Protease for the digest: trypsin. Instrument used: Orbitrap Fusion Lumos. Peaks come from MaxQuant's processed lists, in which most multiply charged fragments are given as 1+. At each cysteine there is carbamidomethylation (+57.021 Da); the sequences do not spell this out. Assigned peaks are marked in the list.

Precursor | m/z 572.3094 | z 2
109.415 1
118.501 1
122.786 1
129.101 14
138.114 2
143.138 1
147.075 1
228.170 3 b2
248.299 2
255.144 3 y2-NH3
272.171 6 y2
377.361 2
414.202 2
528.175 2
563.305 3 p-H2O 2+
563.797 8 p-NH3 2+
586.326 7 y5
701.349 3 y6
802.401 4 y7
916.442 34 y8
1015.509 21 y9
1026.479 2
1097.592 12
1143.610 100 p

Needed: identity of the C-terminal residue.
Arginine [R].

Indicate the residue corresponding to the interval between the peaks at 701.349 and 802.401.
Subtraction gives 101.052, which matches the residue mass of threonine (T) (101.048).

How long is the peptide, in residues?
It contains 10 residues.

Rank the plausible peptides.
KVNTDQSVPR, 99%

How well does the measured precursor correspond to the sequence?
The expected m/z is 572.3095, making the error -0.1 ppm.

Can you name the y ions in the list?
y2, y5, y6, y7, y8 and y9.

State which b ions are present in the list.
b2.

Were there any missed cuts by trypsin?
Missed cleavage count: 1; located after K1.